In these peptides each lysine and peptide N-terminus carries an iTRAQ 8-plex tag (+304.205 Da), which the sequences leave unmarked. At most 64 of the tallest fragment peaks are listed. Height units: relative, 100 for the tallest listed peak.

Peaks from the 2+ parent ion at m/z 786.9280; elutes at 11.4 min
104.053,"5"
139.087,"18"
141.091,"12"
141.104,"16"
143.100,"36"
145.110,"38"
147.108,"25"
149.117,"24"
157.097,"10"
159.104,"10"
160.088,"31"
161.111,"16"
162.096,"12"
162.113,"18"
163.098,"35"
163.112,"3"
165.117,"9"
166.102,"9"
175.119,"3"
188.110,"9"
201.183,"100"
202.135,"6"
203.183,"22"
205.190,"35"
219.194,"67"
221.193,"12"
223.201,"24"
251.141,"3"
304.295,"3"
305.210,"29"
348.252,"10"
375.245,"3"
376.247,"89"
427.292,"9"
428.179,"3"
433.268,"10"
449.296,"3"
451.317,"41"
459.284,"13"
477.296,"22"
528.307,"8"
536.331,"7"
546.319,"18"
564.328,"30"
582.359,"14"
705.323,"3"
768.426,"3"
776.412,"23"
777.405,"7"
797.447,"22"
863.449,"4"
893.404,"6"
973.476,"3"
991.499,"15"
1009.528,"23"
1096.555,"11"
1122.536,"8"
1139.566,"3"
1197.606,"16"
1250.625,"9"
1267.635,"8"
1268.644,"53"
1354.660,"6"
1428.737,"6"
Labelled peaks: Imm-M (104.053); cleaved tag (305.210); a1 (348.252); b1 (376.247); int. PDSQ (428.179); a2 (449.296); y1 (451.317); b2-H2O (459.284); b2 (477.296); a3 (536.331); b3-H2O (546.319); b3 (564.328); y2 (582.359); b5 (776.412); y4 (797.447); b7 (991.499); y6 (1009.528); y7 (1096.555); b8 (1122.536); y8 (1197.606)
Candidate: ATSPDSQMK, probability 99%
Formula: C52[13C]14H113N17[15N]2O22S; Precursor error: -1.5 ppm; Backbone bonds with an ion: 6 of 8; Stretches of unproven order: P4-D5, S6-Q7

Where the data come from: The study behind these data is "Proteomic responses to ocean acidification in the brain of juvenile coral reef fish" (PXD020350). In terms of species, the sample is from Acanthochromis polyacanthus. Proteins were subjected to digestion with trypsin. Source instrument: Q Exactive HF.